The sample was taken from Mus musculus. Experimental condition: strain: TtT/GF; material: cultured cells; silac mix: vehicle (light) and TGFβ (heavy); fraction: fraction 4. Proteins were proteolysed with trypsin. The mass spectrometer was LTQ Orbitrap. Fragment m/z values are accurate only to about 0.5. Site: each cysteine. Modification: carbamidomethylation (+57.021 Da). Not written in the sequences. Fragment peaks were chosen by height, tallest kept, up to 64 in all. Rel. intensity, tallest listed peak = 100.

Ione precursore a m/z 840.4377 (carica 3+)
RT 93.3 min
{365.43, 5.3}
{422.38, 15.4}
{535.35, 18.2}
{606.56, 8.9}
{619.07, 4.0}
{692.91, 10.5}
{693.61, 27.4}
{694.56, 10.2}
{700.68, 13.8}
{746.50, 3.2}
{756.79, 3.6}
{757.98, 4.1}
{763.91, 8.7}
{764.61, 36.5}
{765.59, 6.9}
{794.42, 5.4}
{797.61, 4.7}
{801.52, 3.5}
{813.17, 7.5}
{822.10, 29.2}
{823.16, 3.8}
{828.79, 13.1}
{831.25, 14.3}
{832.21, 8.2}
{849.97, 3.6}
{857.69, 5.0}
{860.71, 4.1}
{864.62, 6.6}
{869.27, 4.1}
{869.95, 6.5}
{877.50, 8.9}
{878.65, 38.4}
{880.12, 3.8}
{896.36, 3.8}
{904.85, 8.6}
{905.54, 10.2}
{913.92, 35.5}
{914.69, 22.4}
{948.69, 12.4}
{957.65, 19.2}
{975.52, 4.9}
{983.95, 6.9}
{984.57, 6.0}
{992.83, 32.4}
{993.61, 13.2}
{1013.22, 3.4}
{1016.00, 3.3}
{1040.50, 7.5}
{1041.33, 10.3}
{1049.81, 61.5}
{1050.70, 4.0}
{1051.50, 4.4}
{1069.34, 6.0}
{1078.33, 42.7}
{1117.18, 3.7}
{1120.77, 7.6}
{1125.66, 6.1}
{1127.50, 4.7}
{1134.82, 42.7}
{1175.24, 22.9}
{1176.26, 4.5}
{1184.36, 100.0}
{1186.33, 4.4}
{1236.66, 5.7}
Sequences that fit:
1) ILQNSHGVEEEYQDLASALGLVK[Label:13C(6)]	99%
Modifications: a heavy SILAC label on K23
Elemental formula: C104[13C]6H177N29O38
Theoretical neutral mass: 2518.3011 Da
Precursor mass error: -3.9 ppm
Backbone bonds with an ion: 12 of 22
Stretches of unproven order: I1-E11
Peak identities:
1184.36 b22²⁺
1049.81 b19²⁺
1134.82 b21²⁺
1078.33 b20²⁺
878.65 b15²⁺
764.61 y8
913.92 b16²⁺ or y17²⁺
992.83 y10
822.10 b14²⁺
693.61 y7
1175.24 b22-H2O²⁺
957.65 b17²⁺
535.35 y5
422.38 y4
700.68 b12²⁺
948.69 b17-H2O²⁺
694.56 y7 iso1
877.50 y9
606.56 y6
1120.77 y11
765.59 y8 iso1
1236.66 b11
365.43 y3
860.71 y9-NH3
619.07 b11²⁺
746.50 y8-H2O